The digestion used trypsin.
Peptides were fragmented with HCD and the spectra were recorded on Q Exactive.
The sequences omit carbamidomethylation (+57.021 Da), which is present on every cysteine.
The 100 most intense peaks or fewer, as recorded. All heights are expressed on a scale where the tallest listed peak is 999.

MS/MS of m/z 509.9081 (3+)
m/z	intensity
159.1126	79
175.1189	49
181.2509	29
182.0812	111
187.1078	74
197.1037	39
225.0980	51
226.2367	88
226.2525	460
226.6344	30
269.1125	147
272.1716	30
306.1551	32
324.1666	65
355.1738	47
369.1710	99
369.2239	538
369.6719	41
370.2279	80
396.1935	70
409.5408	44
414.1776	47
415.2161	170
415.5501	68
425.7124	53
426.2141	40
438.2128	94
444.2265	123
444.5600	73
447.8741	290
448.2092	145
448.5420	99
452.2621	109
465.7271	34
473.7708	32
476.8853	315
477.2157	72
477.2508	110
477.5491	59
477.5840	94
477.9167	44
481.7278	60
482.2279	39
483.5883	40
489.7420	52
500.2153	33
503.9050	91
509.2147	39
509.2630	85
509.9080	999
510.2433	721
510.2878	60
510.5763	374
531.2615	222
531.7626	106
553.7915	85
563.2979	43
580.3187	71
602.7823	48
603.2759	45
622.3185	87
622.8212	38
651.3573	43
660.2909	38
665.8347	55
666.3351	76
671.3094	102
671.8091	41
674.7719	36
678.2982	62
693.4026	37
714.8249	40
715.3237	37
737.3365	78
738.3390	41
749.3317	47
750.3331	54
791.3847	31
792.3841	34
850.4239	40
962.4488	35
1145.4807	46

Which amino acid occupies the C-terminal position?
It is arginine (R).

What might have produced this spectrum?
VSHFEHIQT[Phospho]PPR (almost certain, 99%)

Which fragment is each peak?
509.9080 (precursor+++) | 510.2433 (precursor+++ iso1) | 369.2239 (y3) | 510.5763 (precursor+++ iso2) | 476.8853 (y11+++) | 447.8741 (y10+++) | 531.2615 (b9-H3PO4++) | 448.2092 (y10+++ iso1) | 477.2508 (precursor-H3PO4+++) | 452.2621 (y4-H3PO4) | 531.7626 (b9-H3PO4++ iso1) | 671.3094 (y10++) | 448.5420 (y10+++ iso2) | 369.1710 (b6++) | 477.5840 (precursor-H3PO4+++ iso1) | 503.9050 (precursor-H2O+++) | 622.3185 (y10-H3PO4++) | 553.7915 (y9-H3PO4++) | 370.2279 (y3 iso1) | 159.1126 (a2) | 737.3365 (b6) | 666.3351 (y11-H3PO4++ iso1) | 187.1078 (b2) | 477.2157 (y11+++ iso1) | 580.3187 (y5-H3PO4) | 396.1935 (y6++) | 324.1666 (b3) | 678.2982 (y5) | 477.5491 (y11+++ iso2) | 665.8347 (y11-H3PO4++) | 425.7124 (b7++) | 489.7420 (b8++) | 225.0980 (internal-SH) | 175.1189 (y1) | 602.7823 (y9++) | 414.1776 (internal-HFE) | 477.9167 (precursor-H3PO4+++ iso2) | 671.8091 (y10++ iso1) | 738.3390 (b6 iso1) | 369.6719 (b6++ iso1) | 850.4239 (b7) | 426.2141 (b7++ iso1) | 714.8249 (y11++) | 197.1037 (internal-SH-CO) | 622.8212 (y10-H3PO4++ iso1) | 660.2909 (y5-H2O) | 715.3237 (y11++ iso1) | 693.4026 (y6-H3PO4) | 306.1551 (b3-H2O) | 791.3847 (y6) | 272.1716 (y2) | 226.6344 (y4-H3PO4++)